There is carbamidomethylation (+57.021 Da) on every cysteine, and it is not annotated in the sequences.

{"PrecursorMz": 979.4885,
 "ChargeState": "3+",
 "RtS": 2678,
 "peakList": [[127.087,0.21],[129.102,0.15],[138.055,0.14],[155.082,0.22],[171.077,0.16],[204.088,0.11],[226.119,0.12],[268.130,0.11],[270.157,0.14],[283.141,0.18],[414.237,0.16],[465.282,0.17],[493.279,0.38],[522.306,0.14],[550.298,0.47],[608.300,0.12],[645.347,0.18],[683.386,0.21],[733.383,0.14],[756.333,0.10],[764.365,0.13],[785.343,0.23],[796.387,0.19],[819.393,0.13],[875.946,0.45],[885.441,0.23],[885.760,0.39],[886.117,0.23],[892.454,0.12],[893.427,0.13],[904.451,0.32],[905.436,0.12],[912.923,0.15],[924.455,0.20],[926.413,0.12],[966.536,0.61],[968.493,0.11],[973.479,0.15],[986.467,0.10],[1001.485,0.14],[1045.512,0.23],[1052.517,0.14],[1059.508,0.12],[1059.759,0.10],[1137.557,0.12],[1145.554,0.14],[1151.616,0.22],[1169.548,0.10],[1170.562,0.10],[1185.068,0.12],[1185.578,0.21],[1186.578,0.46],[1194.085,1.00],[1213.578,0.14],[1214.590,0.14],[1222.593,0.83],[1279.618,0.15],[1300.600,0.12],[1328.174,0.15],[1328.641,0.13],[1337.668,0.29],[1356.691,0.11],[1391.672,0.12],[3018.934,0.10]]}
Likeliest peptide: GPAGPIGP(+15.99)P(+15.99)GPAGQP(+15.99)GDKGEGGAP(+15.99)GLP(+15.99)GIAGPR
Confidence in the match: very low
Neutral mass: 2935.444 Da
Assigned peaks: 127.087 -> a2; 155.082 -> b2; 171.077 -> GP(+15.99) internal; 226.119 -> b3; 268.130 -> P(+15.99)GP internal; 283.141 -> b4; 465.282 -> a6; 493.279 -> b6; 522.306 -> a7; 550.298 -> b7; 645.347 -> b8-18; 683.386 -> y7; 733.383 -> y16^2+; 875.946 -> y19^2+; 893.427 -> b20^2+; 904.451 -> y30^3+; 912.923 -> b21-18^2+; 966.536 -> y10; 968.493 -> y21^2+; 973.479 -> parent-18^3+; 1001.485 -> b12; 1052.517 -> y23^2+; 1137.557 -> y25^2+; 1151.616 -> y13; 1169.548 -> b14-17; 1185.068 -> y26-18^2+; 1185.578 -> y26-17^2+; 1186.578 -> b14; 1194.085 -> y26^2+; 1213.578 -> y27-18^2+; 1222.593 -> y27^2+; 1337.668 -> y15; 1391.672 -> y31^2+

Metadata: The material is from Rattus norvegicus. Sample conditions: material: decellularized polycaprolactone fiber reinforced biotube. Protease for the digest: trypsin. The instrument was Orbitrap Fusion, and the fragmentation method was HCD.